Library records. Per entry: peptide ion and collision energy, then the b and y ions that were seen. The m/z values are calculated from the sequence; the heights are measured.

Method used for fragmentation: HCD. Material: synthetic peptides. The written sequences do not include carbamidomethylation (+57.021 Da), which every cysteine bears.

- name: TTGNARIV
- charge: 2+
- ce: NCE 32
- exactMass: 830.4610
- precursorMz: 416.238
peak_mz | norm. int. | ion
118.086 | 0.03 | y1
203.103 | 0.11 | b2
231.170 | 0.02 | y2
387.271 | 0.04 | y3
458.309 | 0.12 | y4
572.352 | 0.15 | y5
601.305 | 0.01 | b6
629.373 | 1.00 | y6
730.421 | 0.19 | y7

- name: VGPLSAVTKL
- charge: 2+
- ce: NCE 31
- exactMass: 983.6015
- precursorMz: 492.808
peak_mz | norm. int. | ion
132.102 | 0.07 | y1
157.097 | 0.09 | b2
254.150 | 0.09 | b3
260.197 | 0.11 | y2
361.245 | 0.08 | y3
367.234 | 0.02 | b4
414.763 | 1.00 | y8(2+)
443.274 | 0.15 | y9(2+)
454.266 | 0.02 | b5
460.313 | 0.06 | y4
525.303 | 0.05 | b6
531.350 | 0.12 | y5
618.382 | 0.44 | y6
624.372 | 0.02 | b7
731.466 | 0.15 | y7
828.519 | 0.14 | y8
885.540 | 0.29 | y9

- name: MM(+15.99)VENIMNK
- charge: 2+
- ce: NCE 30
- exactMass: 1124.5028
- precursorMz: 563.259
peak_mz | norm. int. | ion
147.113 | 0.18 | y1
261.156 | 0.26 | y2
279.083 | 0.62 | b2
378.152 | 0.12 | b3
392.196 | 0.23 | y3
497.738 | 0.17 | y8(2+)
505.280 | 0.08 | y4
619.323 | 0.18 | y5
621.237 | 0.03 | b5
734.321 | 0.14 | b6
748.366 | 0.42 | y6
847.434 | 1.00 | y7
994.470 | 0.16 | y8

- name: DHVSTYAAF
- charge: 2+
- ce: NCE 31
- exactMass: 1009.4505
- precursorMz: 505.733
peak_mz | norm. int. | ion
166.086 | 1.00 | y1
237.123 | 0.32 | y2
253.093 | 0.16 | b2
352.162 | 0.25 | b3
387.674 | 0.05 | b7(2+)
439.194 | 0.07 | b4
540.241 | 0.09 | b5
703.305 | 0.26 | b6
774.342 | 0.52 | b7
845.379 | 0.19 | b8

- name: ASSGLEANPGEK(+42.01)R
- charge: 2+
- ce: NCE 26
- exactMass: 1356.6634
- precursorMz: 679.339
peak_mz | norm. int. | ion
159.076 | 0.03 | b2
175.119 | 0.04 | y1
303.130 | 0.06 | b4
345.224 | 0.08 | y2
416.214 | 0.12 | b5
471.736 | 0.02 | y8(2+)
528.278 | 0.02 | y9(2+)
531.289 | 0.05 | y4
545.257 | 0.11 | b6
556.788 | 0.03 | y10(2+)
600.304 | 0.10 | y11(2+)
616.294 | 0.10 | b7
628.341 | 1.00 | y5
643.820 | 0.03 | y12(2+)
730.337 | 0.12 | b8
742.384 | 0.48 | y6
813.421 | 0.56 | y7
942.464 | 0.59 | y8
1013.453 | 0.01 | b11
1055.548 | 0.09 | y9
1112.569 | 0.09 | y10
1199.601 | 0.05 | y11

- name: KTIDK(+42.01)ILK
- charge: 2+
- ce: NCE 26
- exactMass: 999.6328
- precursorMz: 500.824
peak_mz | norm. int. | ion
147.113 | 0.25 | y1
230.150 | 0.06 | b2
260.197 | 0.26 | y2
343.234 | 0.02 | b3
371.229 | 0.01 | b6(2+)
373.281 | 0.03 | y3
386.252 | 0.01 | y6(2+)
458.261 | 0.17 | b4
543.386 | 0.26 | y4
628.366 | 0.07 | b5
658.413 | 0.19 | y5
771.497 | 0.50 | y6
854.535 | 0.31 | b7
872.545 | 1.00 | y7

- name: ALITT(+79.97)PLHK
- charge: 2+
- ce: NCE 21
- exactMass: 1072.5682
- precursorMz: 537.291
peak_mz | norm. int. | ion
147.113 | 0.08 | y1
185.128 | 0.42 | b2
284.172 | 0.04 | y2
298.213 | 0.21 | b3
388.689 | 0.02 | y6(2+)
399.260 | 0.07 | b4
445.231 | 1.00 | y7(2+)
494.309 | 0.19 | y4
501.773 | 0.15 | y8(2+)
675.323 | 0.11 | y5
776.370 | 0.83 | y6
889.454 | 0.67 | y7
927.470 | 0.09 | b8

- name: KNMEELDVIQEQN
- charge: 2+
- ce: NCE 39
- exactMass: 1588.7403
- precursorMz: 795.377
peak_mz | norm. int. | ion
133.061 | 0.70 | y1
243.145 | 0.15 | b2
261.119 | 0.31 | y2
374.186 | 0.18 | b3
503.228 | 0.22 | b4
518.221 | 0.05 | y4
632.271 | 0.26 | b5
745.355 | 0.35 | b6
860.382 | 1.00 | b7
959.450 | 0.69 | b8
1072.534 | 0.19 | b9

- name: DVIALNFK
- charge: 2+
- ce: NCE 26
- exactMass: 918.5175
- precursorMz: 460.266
peak_mz | norm. int. | ion
215.103 | 0.42 | b2
294.181 | 0.06 | y2
328.187 | 0.07 | b3
353.218 | 0.12 | y6(2+)
399.224 | 0.02 | b4
408.224 | 0.09 | y3
521.308 | 0.24 | y4
592.345 | 0.67 | y5
705.429 | 1.00 | y6

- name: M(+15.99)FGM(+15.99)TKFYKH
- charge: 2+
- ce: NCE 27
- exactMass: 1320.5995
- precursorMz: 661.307
peak_mz | norm. int. | ion
156.077 | 1.00 | y1
284.172 | 0.06 | y2
295.111 | 0.07 | b2
352.133 | 0.04 | b3
447.235 | 0.04 | y3
499.168 | 0.03 | b4
514.255 | 0.04 | y8(2+)
583.772 | 0.03 | b9(2+)
587.789 | 0.03 | y9(2+)
594.303 | 0.05 | y4
600.216 | 0.02 | b5
722.398 | 0.03 | y5
728.311 | 0.02 | b6
823.446 | 0.03 | y6
875.379 | 0.04 | b7
970.482 | 0.02 | y7
1027.503 | 0.06 | y8
1038.442 | 0.07 | b8
1166.537 | 0.18 | b9

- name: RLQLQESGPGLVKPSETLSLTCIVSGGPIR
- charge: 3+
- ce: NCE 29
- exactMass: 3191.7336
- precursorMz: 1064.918
peak_mz | norm. int. | ion
533.786 | 0.25 | b10(2+)
586.331 | 0.25 | y6
590.328 | 0.17 | b11(2+)
639.394 | 0.08 | b5
685.399 | 0.17 | y7
752.436 | 0.08 | b14(2+)
768.436 | 0.17 | b6
798.483 | 0.08 | y8
855.468 | 0.08 | b7
893.972 | 0.17 | y17(2+)
912.490 | 0.25 | b8
958.019 | 0.33 | y18(2+)
958.514 | 0.50 | y9
967.539 | 0.08 | b18(2+)
1011.055 | 0.08 | b19(2+)
1059.562 | 1.00 | y10
1066.564 | 0.33 | b10
1172.646 | 0.25 | y11
1179.648 | 0.42 | b11
1259.678 | 0.50 | y12
1278.716 | 1.00 | b12
1372.762 | 0.17 | y13
1406.811 | 0.33 | b13
1473.809 | 0.17 | y14
1786.937 | 0.67 | y17

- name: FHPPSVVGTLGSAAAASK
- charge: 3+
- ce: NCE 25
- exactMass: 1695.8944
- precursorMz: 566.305
peak_mz | norm. int. | ion
147.113 | 0.02 | y1
234.145 | 0.04 | y2
285.135 | 0.23 | b2
305.182 | 0.03 | y3
376.219 | 0.05 | y4
382.708 | 0.04 | b7(2+)
388.219 | 0.05 | y9(2+)
411.219 | 0.03 | b8(2+)
438.743 | 0.04 | y10(2+)
447.256 | 0.08 | y5
461.743 | 0.09 | b9(2+)
518.293 | 0.13 | y6
546.795 | 0.04 | b11(2+)
605.325 | 0.17 | y7
662.347 | 1.00 | y8
665.341 | 0.21 | b6
706.891 | 0.08 | y16(2+)
775.431 | 0.14 | y9
821.430 | 0.10 | b8
876.479 | 0.03 | y10
922.478 | 0.20 | b9
933.500 | 0.11 | y11